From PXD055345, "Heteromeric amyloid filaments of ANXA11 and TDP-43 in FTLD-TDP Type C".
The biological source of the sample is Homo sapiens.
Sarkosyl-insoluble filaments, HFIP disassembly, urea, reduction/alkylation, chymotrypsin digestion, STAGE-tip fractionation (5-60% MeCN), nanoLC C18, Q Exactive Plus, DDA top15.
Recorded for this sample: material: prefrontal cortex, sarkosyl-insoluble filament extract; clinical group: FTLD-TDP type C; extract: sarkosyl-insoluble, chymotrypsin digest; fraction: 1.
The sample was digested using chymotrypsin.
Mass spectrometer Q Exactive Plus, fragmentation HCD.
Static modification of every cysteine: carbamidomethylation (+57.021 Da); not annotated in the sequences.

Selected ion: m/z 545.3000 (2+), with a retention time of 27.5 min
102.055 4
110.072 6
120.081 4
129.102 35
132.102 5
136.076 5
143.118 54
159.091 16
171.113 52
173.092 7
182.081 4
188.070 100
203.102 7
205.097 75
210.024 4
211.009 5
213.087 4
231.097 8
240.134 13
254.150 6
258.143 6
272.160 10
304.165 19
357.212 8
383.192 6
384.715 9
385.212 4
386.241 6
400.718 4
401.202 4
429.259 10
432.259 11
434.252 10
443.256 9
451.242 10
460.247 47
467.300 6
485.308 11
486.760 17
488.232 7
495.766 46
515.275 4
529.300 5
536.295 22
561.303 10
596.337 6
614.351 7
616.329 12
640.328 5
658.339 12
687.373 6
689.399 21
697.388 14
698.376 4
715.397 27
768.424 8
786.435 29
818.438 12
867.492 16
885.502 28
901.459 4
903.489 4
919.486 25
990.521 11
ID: VATEKEKVW, 0.99
Molecular formula: C50H80N12O15
Precursor mass error: -1.1 ppm
Matched intensity: 72%
Cleavages seen: 8 of 8
Taxon: Homo sapiens
Observed mass: 1088.585 Da
Labelled peaks:
102.055 4 E immonium
110.072 6 unassigned
120.081 4 unassigned
129.102 35 unassigned
132.102 5 unassigned
136.076 5 unassigned
143.118 54 a2
159.091 16 W immonium
171.113 52 b2
173.092 7 int(AT)
182.081 4 unassigned
188.070 100 unassigned
203.102 7 int(TE-CO)
205.097 75 y1
210.024 4 unassigned
211.009 5 unassigned
213.087 4 int(TE-H2O)
231.097 8 int(TE)
240.134 13 int(EK-H2O)
254.150 6 b3-H2O
258.143 6 int(EK)
272.160 10 b3
304.165 19 y2
357.212 8 int(EKV)
383.192 6 b4-H2O
384.715 9 b7-H2O(2+)
385.212 4 b7-NH3(2+)
386.241 6 int(KEK)
400.718 4 y6-H2O(2+)
401.202 4 b4
429.259 10 unassigned
432.259 11 y3
434.252 10 b8-H2O(2+)
443.256 9 b8(2+)
451.242 10 y7-H2O(2+)
460.247 47 y7(2+)
467.300 6 unassigned
485.308 11 int(KEKV)
486.760 17 y8-H2O(2+)
488.232 7 int(TEKE)
495.766 46 y8(2+)
515.275 4 unassigned
529.300 5 b5
536.295 22 p-H2O(2+)
561.303 10 y4
596.337 6 unassigned
614.351 7 unassigned
616.329 12 unassigned
640.328 5 b6-H2O
658.339 12 b6
687.373 6 unassigned
689.399 21 y5
697.388 14 unassigned
698.376 4 unassigned
715.397 27 unassigned
768.424 8 b7-H2O
786.435 29 b7
818.438 12 y6
867.492 16 b8-H2O
885.502 28 b8
901.459 4 unassigned
903.489 4 unassigned
919.486 25 y7
990.521 11 y8